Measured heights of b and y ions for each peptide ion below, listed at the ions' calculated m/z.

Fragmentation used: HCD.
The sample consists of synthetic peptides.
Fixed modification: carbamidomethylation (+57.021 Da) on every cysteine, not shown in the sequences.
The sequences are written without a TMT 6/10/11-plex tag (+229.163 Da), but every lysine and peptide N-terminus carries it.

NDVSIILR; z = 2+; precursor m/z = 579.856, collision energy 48
175.119 100 y(1)
288.203 11 y(2)
344.213 17 b(1)
401.287 7 y(3)
459.240 89 b(2)
514.371 5 y(4)
558.308 43 b(3)
601.403 6 y(5)
645.341 99 b(4)
700.472 30 y(6)
758.425 22 b(5)
815.499 4 y(7)
871.509 4 b(6)

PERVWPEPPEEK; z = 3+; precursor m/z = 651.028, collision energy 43
306.687 58 b(3)^2
356.221 13 b(4)^2
366.210 35 y(4)^2
376.276 92 y(1)
414.737 39 y(5)^2
449.261 24 b(5)^2
456.266 25 b(2)
497.787 14 b(6)^2
505.318 62 y(2)
562.309 40 b(7)^2
610.835 15 b(8)^2
612.367 22 b(3)
634.361 43 y(3)
711.435 7 b(4)
731.414 100 y(4)
828.466 69 y(5)
897.514 22 b(5)
1054.562 8 y(7)
1123.610 17 b(7)

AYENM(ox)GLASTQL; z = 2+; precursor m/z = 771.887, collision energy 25
260.160 54 y(2)
301.207 3 b(1)
361.208 30 y(3)
448.240 16 y(4)
464.271 6 b(2)
519.277 12 y(5)
593.313 10 b(3)
689.383 1 y(7)
707.356 13 b(4)
836.418 3 y(8)
854.392 19 b(5)
911.413 58 b(6)
1024.497 67 b(7)
1095.534 100 b(8)
1182.566 36 b(9)
1283.614 25 b(10)

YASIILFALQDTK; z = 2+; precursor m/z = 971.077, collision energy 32
376.276 25 y(1)
393.234 38 b(1)
464.271 37 b(2)
477.323 100 y(2)
551.303 50 b(3)
592.350 28 y(3)
664.387 71 b(4)
720.409 32 y(4)
777.471 85 b(5)
833.493 34 y(5)
890.555 67 b(6)
904.530 51 y(6)
1037.623 38 b(7)
1051.599 53 y(7)
1108.660 34 b(8)
1164.683 45 y(8)
1221.745 13 b(9)
1277.767 33 y(9)
1349.803 6 b(10)
1390.851 10 y(10)
1464.830 20 b(11)
1477.883 14 y(11)
1548.920 13 y(12)
1565.878 2 b(12)

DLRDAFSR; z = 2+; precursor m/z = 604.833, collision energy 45
175.119 100 y(1)
262.151 15 y(2)
345.197 73 b(1)
365.208 23 b(4)^2
376.196 4 y(6)^2
400.727 4 b(5)^2
409.219 11 y(3)
432.738 75 y(7)^2
458.281 16 b(2)
474.261 3 b(6)^2
480.257 90 y(4)
517.777 7 b(7)^2
595.283 44 y(5)
614.382 8 b(3)
729.409 9 b(4)
864.469 3 y(7)
947.515 3 b(6)

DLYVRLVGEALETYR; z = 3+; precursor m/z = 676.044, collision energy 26
175.119 61 y(1)
338.182 7 y(2)
345.197 53 b(1)
438.761 79 b(5)^2
439.230 75 y(3)
458.281 7 b(2)
495.303 6 b(6)^2
544.837 17 b(7)^2
568.273 9 y(4)
573.348 5 b(8)^2
621.345 19 b(3)
637.869 56 b(9)^2
653.859 5 y(11)^2
681.357 5 y(5)
720.413 7 b(4)
729.930 27 b(11)^2
752.394 29 y(6)
784.925 8 y(13)^2
794.451 100 b(12)^2
841.467 40 y(14)^2
844.975 35 b(13)^2
926.506 27 b(14)^2
938.458 26 y(8)
1037.526 7 y(9)
1150.610 7 y(10)

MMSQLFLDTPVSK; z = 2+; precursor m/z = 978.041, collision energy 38
361.211 71 b(1)
376.276 46 y(1)
463.308 71 y(2)
492.251 45 b(2)
562.376 6 y(3)
579.283 34 b(3)
659.429 100 y(4)
707.342 95 b(4)
760.477 75 y(5)
820.426 77 b(5)
875.504 26 y(6)
967.494 51 b(6)
988.588 23 y(7)
1080.578 18 b(7)
1135.656 23 y(8)
1195.605 57 b(8)
1248.740 12 y(9)
1296.653 13 b(9)
1463.831 4 y(11)

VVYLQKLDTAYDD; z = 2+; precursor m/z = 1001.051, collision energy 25
329.239 30 b(1)
428.307 25 b(2)
591.370 11 b(3)
595.389 14 b(6)^2
651.931 14 b(7)^2
704.454 10 b(4)
709.445 100 b(8)^2
759.968 21 b(9)^2
795.487 43 b(10)^2
832.513 6 b(5)
877.019 36 b(11)^2
934.532 70 b(12)^2
1169.589 5 y(8)
1189.771 3 b(6)
1297.647 7 y(9)
1573.795 6 y(11)
1672.863 5 y(12)

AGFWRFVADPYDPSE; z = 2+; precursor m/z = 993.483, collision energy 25
235.092 2 y(2)
301.207 2 b(1)
332.145 21 y(3)
447.172 6 y(4)
505.297 1 b(3)
640.343 74 b(9)^2
707.288 35 y(6)
770.401 3 b(11)^2
822.315 2 y(7)
827.914 100 b(12)^2
876.441 1 b(13)^2
919.957 2 b(14)^2
1164.652 1 b(8)
1279.678 15 b(9)

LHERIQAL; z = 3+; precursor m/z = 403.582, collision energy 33
132.102 26 y(1)
203.139 6 y(2)
240.660 7 b(2)^2
305.182 2 b(3)^2
343.254 17 b(1)
383.232 40 b(4)^2
439.774 19 b(5)^2
480.313 6 b(2)
503.803 100 b(6)^2
539.322 17 b(7)^2
600.383 2 y(5)
609.356 3 b(3)
729.425 5 y(6)

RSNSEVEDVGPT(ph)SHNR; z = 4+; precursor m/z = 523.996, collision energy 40
175.119 5 y(1)
213.614 3 y(3)^2
257.130 2 y(4)^2
289.162 5 y(2)
337.693 1 b(4)^2
402.214 14 b(5)^2
426.221 6 y(3)
451.748 9 b(6)^2
513.253 9 y(4)
516.270 17 b(7)^2
573.783 100 b(8)^2
623.317 4 b(9)^2
651.828 10 b(10)^2
803.421 2 b(5)
1146.559 3 b(8)

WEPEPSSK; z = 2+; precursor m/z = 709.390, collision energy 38
324.200 4 y(4)^2
376.276 19 y(1)
416.250 39 b(1)
463.308 14 y(2)
545.292 79 b(2)
550.340 7 y(3)
642.345 3 b(3)
647.393 100 y(4)
771.387 19 b(4)
776.435 7 y(5)
873.488 72 y(6)
1002.531 9 y(7)